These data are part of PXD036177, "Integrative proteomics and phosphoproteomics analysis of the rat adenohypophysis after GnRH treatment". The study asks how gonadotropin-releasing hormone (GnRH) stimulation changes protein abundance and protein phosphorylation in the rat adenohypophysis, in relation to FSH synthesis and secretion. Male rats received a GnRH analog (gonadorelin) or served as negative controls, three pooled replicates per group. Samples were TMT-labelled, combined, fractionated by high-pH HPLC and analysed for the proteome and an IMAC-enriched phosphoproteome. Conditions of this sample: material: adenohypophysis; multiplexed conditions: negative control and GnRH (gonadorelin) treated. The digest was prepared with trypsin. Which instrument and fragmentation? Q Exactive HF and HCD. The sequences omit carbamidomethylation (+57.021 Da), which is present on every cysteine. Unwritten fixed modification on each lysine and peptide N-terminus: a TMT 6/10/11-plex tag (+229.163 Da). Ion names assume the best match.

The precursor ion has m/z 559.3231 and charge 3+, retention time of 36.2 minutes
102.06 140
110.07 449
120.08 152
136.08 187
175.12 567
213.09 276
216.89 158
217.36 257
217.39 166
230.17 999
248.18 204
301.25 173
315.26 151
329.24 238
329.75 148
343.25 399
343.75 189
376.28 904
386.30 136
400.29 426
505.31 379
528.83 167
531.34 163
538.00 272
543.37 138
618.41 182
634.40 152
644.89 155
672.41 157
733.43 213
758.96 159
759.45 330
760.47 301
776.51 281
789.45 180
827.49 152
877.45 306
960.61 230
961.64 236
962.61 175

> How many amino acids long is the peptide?
11 residues.

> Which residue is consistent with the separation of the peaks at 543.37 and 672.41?
The separation is 129.04, consistent with glutamate (E) at residue mass 129.04.

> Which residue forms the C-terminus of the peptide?
Lysine, symbol K.

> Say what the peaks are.
376.28 -> y1, 505.31 -> y2, 618.41 -> y3, 733.43 -> y4, 329.24 -> b1, 543.37 -> b3, 672.41 -> b4, 759.45 -> b5, 301.25 -> a1, 102.06 -> imm. E, 230.17 -> intact tag

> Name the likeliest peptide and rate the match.
VTIESSPDLEK
ID confidence: confident, 99%
Could also be: none

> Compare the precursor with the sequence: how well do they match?
Calculated m/z: 559.3221; error: +1.7 ppm.